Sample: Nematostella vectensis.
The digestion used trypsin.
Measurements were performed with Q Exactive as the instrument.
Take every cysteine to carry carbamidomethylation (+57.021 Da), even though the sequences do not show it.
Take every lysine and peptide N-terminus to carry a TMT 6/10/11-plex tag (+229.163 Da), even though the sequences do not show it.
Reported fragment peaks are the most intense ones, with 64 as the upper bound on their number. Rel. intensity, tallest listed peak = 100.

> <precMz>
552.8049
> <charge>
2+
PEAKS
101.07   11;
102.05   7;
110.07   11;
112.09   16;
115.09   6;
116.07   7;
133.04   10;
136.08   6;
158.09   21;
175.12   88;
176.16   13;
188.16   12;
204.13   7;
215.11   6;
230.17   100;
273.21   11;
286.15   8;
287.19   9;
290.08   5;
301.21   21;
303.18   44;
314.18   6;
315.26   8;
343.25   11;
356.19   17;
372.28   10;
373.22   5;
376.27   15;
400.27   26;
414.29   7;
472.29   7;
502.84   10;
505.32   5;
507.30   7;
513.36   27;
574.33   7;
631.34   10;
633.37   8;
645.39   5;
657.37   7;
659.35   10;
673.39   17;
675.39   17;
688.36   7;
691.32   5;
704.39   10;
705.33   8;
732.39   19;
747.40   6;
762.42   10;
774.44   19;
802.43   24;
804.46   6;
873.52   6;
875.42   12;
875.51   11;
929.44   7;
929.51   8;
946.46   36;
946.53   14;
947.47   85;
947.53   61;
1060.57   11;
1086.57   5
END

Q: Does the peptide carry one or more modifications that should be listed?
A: None.

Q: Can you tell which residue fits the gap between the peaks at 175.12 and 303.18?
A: The separation is 128.06, consistent with glutamine (Q) at residue mass 128.06.

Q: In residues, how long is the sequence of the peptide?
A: Its length is 7 residues.

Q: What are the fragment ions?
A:
ion	m/z
y1	175.12
y2	303.18
y5	705.33
b1	287.19
b2	400.27
b3	513.36
b4	673.39
b5	802.43
y1-NH3	158.09
y2-NH3	286.15
a2	372.28
a4	645.39
imm. Q	101.07
imm. E	102.05
imm. R-NH3	112.09
imm. C(cam)	133.04
cleaved tag	230.17

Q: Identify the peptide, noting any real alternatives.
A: GIICEQR 0.99

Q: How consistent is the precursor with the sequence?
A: A theoretical m/z of 552.8053 puts the error at -0.7 ppm.

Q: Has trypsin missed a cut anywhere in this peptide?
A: Zero missed sites.